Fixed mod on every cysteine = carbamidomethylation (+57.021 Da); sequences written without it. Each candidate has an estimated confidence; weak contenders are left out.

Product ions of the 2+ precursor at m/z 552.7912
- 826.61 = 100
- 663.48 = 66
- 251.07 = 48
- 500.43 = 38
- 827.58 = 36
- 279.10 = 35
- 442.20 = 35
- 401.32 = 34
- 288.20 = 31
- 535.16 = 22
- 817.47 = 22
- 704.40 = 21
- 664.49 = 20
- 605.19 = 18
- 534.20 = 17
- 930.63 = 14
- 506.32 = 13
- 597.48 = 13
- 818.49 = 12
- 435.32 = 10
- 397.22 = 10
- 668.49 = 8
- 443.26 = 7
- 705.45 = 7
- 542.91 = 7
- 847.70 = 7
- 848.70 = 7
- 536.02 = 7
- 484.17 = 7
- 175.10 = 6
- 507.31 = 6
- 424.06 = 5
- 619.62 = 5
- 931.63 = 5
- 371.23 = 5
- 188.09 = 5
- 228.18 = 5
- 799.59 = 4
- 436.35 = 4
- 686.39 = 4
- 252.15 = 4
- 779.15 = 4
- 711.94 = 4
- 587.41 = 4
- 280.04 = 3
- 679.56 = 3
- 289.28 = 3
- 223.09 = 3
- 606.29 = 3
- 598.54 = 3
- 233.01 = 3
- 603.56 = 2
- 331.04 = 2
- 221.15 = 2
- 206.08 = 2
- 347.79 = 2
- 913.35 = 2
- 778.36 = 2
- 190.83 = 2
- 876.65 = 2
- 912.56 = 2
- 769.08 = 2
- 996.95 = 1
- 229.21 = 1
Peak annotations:
y1+ 175.10
a2+ 251.07
b2+ 279.10
y2+ 288.20
y3+ 401.32
b3+ 442.20
b3+ isotope 443.26
y4+ 500.43
b4-H2O+ 587.41
b4+ 605.19
b4+ isotope 606.29
y5+ 663.48
y5+ isotope 664.49
b5-H2O+ 686.39
b5+ 704.40
b5+ isotope 705.45
b6+ 817.47
b6+ isotope 818.49
y6+ 826.61
y6+ isotope 827.58
b7-H2O+ 912.56
b7+ 930.63
b7+ isotope 931.63
Interpretation: DYYYVLLR
Est. probability: 0.99
Precursor mass error: +2.4 ppm | Intensity explained: 72% | Bond coverage: 6 of 7 | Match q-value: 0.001 | Measured neutral mass: 1103.568 Da

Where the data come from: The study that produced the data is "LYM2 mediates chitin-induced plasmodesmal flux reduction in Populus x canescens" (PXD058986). organism=Populus tremula x Populus alba. Enzyme used for proteolysis: trypsin. Instrument: LTQ Orbitrap Velos. The fragment scans are low resolution (about ±0.5 m/z).